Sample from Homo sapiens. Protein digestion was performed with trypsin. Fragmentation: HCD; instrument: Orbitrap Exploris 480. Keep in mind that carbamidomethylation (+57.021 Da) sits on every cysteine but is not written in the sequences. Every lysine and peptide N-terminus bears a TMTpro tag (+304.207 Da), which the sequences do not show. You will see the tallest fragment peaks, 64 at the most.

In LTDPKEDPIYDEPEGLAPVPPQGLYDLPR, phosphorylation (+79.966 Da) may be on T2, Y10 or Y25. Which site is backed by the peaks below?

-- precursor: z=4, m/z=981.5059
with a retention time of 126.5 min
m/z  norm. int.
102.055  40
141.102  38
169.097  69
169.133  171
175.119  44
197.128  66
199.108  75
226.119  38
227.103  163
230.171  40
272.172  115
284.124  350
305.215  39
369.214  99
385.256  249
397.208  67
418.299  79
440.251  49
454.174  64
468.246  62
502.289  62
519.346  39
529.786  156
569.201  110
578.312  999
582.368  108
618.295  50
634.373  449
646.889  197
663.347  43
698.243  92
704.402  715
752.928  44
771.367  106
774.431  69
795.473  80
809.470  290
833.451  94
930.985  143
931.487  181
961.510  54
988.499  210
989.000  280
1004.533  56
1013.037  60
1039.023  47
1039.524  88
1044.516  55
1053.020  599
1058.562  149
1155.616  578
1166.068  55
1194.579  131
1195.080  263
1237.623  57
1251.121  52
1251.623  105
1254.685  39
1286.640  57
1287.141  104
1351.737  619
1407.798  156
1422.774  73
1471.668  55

LTDPKEDPIY[Phospho]DEPEGLAPVPPQGLYDLPR, modified at Y10. b3 at 634.373, b7(2+) at 704.402 and b9(2+) at 809.470 can be explained by Y10 but not by T2. Supporting ion data: y10(2+) at 578.312, b12(2+) at 1053.020 and y12 at 1351.737. Fit: Y10, not Y25.

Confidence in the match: firm
Annotated peaks: 175.119 -> y1 +R | 272.172 -> y2 +P | 385.256 -> y3 +L | 663.347 -> y5 +YD | 833.451 -> y7 +GL | 961.510 -> y8 +Q | 1058.562 -> y9 +P | 529.786 -> y9(2+) | 1155.616 -> y10 +P | 578.312 -> y10(2+) | 1254.685 -> y11 +V | 1351.737 -> y12 +P | 1422.774 -> y13 +A | 418.299 -> b1 +L | 519.346 -> b2 +T | 634.373 -> b3 +D | 582.368 -> b5(2+) +PK | 646.889 -> b6(2+) +E | 1407.798 -> b7 +D | 704.402 -> b7(2+) | 752.928 -> b8(2+) +P | 809.470 -> b9(2+) +I | 930.985 -> b10(2+) +Y[Phospho] | 988.499 -> b11(2+) +D | 1053.020 -> b12(2+) +E | 1166.068 -> b14(2+) +PE | 1194.579 -> b15(2+) +G | 1251.121 -> b16(2+) +L | 1286.640 -> b17(2+) +A | 1044.516 -> b12-NH3(2+) | 141.102 -> int AP-CO | 169.097 -> int AP | 169.133 -> int PV-CO | 197.128 -> int PV | 199.108 -> int EP-CO | 226.119 -> int PQ | 227.103 -> int EP | 284.124 -> int PEG | 397.208 -> int PEGL | 454.174 -> int PIY[Phospho] | 468.246 -> int PEGLA | 569.201 -> int DPIY[Phospho] | 698.243 -> int PIY[Phospho]DE | 774.431 -> int DPKE | 102.055 -> E immonium | 305.215 -> tag ion | 931.487 -> b10(2+)+i | 989.000 -> b11(2+)+i | 1195.080 -> b15(2+)+i | 1251.623 -> b16(2+)+i | 1287.141 -> b17(2+)+i